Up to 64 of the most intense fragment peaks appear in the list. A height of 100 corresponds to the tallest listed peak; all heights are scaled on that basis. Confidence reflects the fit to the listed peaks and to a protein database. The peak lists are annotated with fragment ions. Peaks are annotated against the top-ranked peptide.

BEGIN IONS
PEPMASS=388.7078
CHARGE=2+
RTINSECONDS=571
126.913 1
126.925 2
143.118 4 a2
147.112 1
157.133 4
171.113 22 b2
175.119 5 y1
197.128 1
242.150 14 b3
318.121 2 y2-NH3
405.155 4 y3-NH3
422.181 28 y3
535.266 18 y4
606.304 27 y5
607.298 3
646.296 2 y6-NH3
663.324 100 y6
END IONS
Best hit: IGAISC(cam)R [0.99]
Mods: carbamidomethylation on C6; Formula: C31H57N11O10S; Theoretical neutral mass: 775.4011 Da; Intensity explained: 95%; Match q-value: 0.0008; Precursor neutral mass: 775.401 Da; Residues whose order the peaks leave open: S5-C6

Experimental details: The digest was prepared with trypsin. MS/MS fragmentation: HCD.